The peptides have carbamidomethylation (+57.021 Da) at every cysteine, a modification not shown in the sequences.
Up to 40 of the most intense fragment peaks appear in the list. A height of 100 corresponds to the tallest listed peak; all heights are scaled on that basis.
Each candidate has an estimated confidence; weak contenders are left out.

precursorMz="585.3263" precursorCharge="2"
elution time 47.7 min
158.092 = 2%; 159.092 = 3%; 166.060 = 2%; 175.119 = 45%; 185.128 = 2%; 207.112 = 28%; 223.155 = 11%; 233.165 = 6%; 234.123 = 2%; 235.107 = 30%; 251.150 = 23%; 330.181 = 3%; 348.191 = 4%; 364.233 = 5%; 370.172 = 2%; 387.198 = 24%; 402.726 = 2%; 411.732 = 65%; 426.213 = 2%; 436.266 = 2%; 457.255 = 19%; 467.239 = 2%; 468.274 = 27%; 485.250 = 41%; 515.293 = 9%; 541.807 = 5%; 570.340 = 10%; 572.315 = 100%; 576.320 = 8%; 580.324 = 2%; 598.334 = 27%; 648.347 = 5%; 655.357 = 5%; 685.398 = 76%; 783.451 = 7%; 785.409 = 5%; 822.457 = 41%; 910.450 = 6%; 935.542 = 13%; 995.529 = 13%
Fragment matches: y(1) +R (175.119), y(3) +PD (387.198), y(4) +K (515.293), y(5) +G (572.315), y(6) +L (685.398), y(7) +H (822.457), y(7)++ (411.732), y(8) +L (935.542), y(8)++ (468.274), y(9)++ +F (541.807), b(2) +SF (235.107), b(3) +L (348.191), b(4) +H (485.250), b(5) +L (598.334), b(6) +G (655.357), b(7) +K (783.451), b(9) +PD (995.529), y(1)-NH3 (158.092), y(3)-NH3 (370.172), y(7)-H2O++ (402.726), b(3)-H2O (330.181), b(4)-H2O (467.239), b(5)-H2O (580.324), a(2) (207.112), a(4) (457.255), a(5) (570.340), p-H2O++ (576.320), int(LH-CO) (223.155), int(LH) (251.150), int(LHL) (364.233), int(HLGK) (436.266)
Proposed sequence: SFLHLGKPDR
P(correct): 0.99
Calculated mass: 1168.6353 Da
Share of listed intensity explained: 95%
Cleavages seen: 8 of 9
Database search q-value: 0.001
Neutral mass: 1168.638 Da
Order not fixed by the main ion series: P8-D9

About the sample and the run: enzyme=trypsin. Mass spectrometer: Q Exactive HF. Fragmentation method: HCD.